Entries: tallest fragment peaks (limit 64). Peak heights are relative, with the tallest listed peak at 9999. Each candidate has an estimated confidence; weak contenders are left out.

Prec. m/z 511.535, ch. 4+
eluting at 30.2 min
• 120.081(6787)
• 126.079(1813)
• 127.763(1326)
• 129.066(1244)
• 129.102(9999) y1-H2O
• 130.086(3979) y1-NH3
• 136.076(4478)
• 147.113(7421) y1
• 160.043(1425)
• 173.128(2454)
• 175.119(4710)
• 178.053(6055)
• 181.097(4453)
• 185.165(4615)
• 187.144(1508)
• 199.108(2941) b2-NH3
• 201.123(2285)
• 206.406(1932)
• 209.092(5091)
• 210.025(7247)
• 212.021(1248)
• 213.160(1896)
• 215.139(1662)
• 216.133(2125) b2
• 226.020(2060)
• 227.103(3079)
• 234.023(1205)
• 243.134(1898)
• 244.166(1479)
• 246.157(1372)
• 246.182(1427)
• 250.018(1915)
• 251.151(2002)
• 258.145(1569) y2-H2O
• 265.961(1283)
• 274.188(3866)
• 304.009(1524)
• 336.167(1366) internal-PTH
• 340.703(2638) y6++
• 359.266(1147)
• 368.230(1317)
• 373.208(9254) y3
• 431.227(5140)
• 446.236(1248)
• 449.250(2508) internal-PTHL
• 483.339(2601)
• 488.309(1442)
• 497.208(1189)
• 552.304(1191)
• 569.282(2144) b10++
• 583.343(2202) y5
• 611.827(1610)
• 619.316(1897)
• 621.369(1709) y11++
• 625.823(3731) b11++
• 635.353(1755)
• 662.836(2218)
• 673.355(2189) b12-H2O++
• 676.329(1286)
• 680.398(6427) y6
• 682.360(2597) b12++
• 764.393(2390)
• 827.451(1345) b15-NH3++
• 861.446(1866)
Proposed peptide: SKLEESQPTHLIPPLPEK, 0.90
Monoisotopic mass: 2042.1048 Da
Intensity explained: 37%
Backbone bonds with an ion: 8 of 17
Organism: Homo sapiens
Neutral mass: 2042.111 Da

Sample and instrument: Sample organism: Homo sapiens. Experimental condition: material: oocyte (single cell); time: germinal vesicle stage; treatment: none (immature). Proteins were cut into peptides with trypsin. The spectra come from Q Exactive HF, and fragmentation was by HCD.